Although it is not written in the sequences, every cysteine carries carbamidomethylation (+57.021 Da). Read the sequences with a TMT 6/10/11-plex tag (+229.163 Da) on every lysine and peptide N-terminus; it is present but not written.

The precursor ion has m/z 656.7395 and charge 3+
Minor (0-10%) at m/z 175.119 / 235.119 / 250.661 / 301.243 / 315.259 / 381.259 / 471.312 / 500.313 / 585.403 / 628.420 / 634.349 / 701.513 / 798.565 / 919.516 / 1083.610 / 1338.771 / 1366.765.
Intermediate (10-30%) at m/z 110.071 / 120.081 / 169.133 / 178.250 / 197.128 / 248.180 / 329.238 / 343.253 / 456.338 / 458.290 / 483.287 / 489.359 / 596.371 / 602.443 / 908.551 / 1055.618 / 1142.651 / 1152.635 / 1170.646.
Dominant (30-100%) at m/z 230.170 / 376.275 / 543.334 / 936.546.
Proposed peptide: NRLPPEFSPVIIK
How sure: 0.99
Chemical formula: C87[13C]8H156N20[15N]2O22 | Error: -0.4 ppm | Matched intensity: 63% | Bond coverage: 8 of 12 | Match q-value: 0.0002 | Organism: Homo sapiens
Identified fragments: cleaved tag (230.170); y(1) (376.275); b(6) (936.546); imm. F (120.081); y(3) (602.443); y(2) (489.359); a(6) (908.551); b(3)-NH3 (596.371); b(8) (1170.646); a(8) (1142.651); b(2)-NH3 (483.287); b(8)-H2O (1152.635); internal-PV (197.128); internal-PV-CO (169.133); a(7) (1055.618); b(2) (500.313); y(5) (798.565); b(7) (1083.610); y(4) (701.513); b(9)(2+) (634.349); a(10) (1338.771); b(6)-NH3 (919.516); a(3) (585.403); b(10) (1366.765); b(2)(2+) (250.661)

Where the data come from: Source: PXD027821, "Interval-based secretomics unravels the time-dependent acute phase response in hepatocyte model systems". The origin of the sample is Homo sapiens. Sample conditions: material: secretome (cell culture supernatant). Cleavage enzyme: trypsin. Spectra from Q Exactive.